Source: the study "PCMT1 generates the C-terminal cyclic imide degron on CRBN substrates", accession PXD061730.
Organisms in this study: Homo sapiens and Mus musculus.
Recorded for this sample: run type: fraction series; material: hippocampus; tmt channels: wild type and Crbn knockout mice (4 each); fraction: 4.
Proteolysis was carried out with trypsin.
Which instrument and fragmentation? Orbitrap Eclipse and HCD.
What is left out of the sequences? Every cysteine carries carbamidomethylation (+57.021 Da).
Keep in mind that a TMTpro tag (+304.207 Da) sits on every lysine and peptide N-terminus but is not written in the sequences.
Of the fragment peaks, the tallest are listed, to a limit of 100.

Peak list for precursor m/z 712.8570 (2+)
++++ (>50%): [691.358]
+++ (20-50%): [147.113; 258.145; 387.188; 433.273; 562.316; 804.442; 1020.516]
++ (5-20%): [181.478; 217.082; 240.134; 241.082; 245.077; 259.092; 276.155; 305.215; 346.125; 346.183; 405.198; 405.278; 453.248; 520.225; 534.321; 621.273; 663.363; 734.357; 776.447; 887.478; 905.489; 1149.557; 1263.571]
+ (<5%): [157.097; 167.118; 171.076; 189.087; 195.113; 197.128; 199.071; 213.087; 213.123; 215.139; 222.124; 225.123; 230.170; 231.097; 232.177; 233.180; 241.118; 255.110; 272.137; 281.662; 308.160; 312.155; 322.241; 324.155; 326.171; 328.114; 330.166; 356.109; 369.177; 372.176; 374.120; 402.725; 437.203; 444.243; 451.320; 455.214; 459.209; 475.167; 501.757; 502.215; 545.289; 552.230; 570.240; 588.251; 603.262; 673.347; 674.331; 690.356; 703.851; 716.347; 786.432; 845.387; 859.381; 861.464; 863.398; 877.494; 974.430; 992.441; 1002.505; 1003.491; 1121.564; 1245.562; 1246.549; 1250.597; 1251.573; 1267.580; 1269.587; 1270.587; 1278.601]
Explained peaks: y4 (405.198), y6 (621.273), y7 (734.357), y8 (863.398), y9 (992.441), b1 (433.273), b2 (562.316), b3 (691.358), b4 (804.442), b6 (1020.516), b7 (1121.564), b8 (1250.597), y2-H2O (157.097), y4-H2O (387.188), y6-H2O (603.262), y7-H2O (716.347), y8-H2O (845.387), y9-H2O (974.430), b2-NH3 (545.289), b3-H2O (673.347), b3-NH3 (674.331), b4-H2O (786.432), b6-H2O (1002.505), b6-NH3 (1003.491), a1 (405.278), a2 (534.321), a3 (663.363), a4 (776.447), p-H2O++ (703.851), int. ST-H2O (171.076), int. ST (189.087), int. ES-H2O (199.071), int. TE-H2O (213.087), int. ES (217.082), int. TE (231.097), int. EE-H2O (241.082), int. EE (259.092), int. LES-H2O (312.155), int. LES (330.166), int. EEL (372.176), int. ELES (459.209), tag ion (305.215)
What it could be: {"QEELESTEVG": "99%"}
Modified residues: only the fixed ones
Chemical formula: C53[13C]7H98N12[15N]2O25
Theoretical neutral mass: 1423.7003 Da
Intensity explained: 62%
Source protein: EH domain-containing protein 2 (EHD2, Q9NZN4)
Position in protein: 399-408
Taxon: Homo sapiens
Stretches of unproven order: E5-S6, V9-G10